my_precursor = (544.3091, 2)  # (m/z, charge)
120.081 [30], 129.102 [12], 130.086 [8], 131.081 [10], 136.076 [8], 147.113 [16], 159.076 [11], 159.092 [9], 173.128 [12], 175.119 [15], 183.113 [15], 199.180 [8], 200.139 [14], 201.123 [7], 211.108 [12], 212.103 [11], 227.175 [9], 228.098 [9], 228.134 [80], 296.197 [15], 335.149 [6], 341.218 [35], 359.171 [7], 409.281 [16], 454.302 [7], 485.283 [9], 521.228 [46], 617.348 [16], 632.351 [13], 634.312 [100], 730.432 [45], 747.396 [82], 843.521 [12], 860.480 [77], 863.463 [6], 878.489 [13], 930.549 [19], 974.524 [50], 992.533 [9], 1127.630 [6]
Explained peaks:
y4	634.312
y5	747.396
b2	228.134
y6	860.480
y7	974.524
y3	521.228
b3	341.218
y1	175.119
a2	200.139
b2-NH3	211.108
immonium W	159.092
int. LL	227.175
int. LL-CO	199.180
b4	454.302
y2	335.149
Match: INLLLWC[Carbamidomethyl]R
Match confidence: 0.50
Close rivals: INLLIWC[Carbamidomethyl]R [0.50]

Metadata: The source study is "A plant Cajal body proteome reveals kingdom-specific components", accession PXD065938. Species: Nicotiana benthamiana. For digestion, trypsin was used. Fragments with a clear isotope pattern were recalculated as singly charged ions.